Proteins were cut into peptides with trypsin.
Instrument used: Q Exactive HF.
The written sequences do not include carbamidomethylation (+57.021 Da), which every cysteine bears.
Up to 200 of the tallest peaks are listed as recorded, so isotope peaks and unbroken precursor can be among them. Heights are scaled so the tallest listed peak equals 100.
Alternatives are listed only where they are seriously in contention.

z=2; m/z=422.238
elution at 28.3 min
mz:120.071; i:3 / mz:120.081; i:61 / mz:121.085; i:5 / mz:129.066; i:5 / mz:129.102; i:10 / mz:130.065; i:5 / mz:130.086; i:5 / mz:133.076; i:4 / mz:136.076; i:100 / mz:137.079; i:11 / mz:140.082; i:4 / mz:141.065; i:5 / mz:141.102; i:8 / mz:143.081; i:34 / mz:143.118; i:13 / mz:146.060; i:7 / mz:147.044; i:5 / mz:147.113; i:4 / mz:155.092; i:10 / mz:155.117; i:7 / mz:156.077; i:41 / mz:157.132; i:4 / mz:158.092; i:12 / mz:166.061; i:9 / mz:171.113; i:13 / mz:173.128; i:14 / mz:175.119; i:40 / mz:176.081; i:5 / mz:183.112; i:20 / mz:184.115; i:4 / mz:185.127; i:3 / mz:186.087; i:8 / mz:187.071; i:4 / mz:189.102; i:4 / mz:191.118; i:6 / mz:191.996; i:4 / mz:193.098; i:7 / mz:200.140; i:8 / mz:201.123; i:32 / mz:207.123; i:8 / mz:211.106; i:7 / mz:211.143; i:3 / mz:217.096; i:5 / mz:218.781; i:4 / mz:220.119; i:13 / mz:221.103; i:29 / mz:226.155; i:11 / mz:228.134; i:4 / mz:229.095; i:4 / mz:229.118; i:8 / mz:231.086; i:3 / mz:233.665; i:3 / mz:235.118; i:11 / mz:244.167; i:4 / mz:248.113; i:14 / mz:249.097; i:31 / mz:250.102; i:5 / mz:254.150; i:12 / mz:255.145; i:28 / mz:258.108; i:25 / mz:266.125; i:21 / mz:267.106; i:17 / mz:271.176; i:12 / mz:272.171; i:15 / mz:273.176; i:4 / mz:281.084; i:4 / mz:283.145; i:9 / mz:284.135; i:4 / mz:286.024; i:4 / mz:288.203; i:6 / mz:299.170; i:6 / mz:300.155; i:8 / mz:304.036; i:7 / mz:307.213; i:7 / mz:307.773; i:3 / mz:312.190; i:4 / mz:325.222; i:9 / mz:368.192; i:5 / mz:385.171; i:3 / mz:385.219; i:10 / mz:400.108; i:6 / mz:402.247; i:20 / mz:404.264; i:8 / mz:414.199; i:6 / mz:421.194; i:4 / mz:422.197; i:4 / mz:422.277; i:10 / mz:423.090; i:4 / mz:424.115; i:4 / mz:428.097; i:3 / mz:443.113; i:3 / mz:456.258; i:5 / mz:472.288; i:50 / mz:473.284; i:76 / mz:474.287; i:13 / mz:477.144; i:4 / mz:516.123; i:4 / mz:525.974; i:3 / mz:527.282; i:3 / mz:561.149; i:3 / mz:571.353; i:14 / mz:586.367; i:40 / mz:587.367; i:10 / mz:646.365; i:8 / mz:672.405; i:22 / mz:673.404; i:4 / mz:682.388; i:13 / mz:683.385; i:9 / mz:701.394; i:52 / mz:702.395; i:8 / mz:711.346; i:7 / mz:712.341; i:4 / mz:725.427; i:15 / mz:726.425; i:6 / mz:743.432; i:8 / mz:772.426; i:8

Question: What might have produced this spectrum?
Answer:
  AADLANLR (prob. 0.99)

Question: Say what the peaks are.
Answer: 143.081 [b2]; 158.092 [y1-NH3]; 175.119 [y1]; 258.108 [b3]; 271.176 [y2-NH3]; 288.203 [y2]; 299.170 [LAN internal]; 300.155 [ADL internal]; 385.219 [y3-NH3]; 402.247 [y3]; 414.199 [DLAN internal]; 456.258 [y4-NH3]; 473.284 [y4]; 474.287 [y4 M+1]; 586.367 [y5]; 587.367 [y5 M+1]; 701.394 [y6]; 702.395 [y6 M+1]; 772.426 [y7]

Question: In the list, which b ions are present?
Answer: b2 and b3.

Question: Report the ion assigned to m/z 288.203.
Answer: The ion y2 gives the peak at m/z 288.203; it corresponds to the last 2 residues (LR), charge 1+.

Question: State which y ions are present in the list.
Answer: y1, y2, y3, y4, y5, y6 and y7.

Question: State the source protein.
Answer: DUF4394 domain-containing protein (PROFUN_02727, A0A2P6NVM2, Planoprotostelium fungivorum), residues 287 to 294.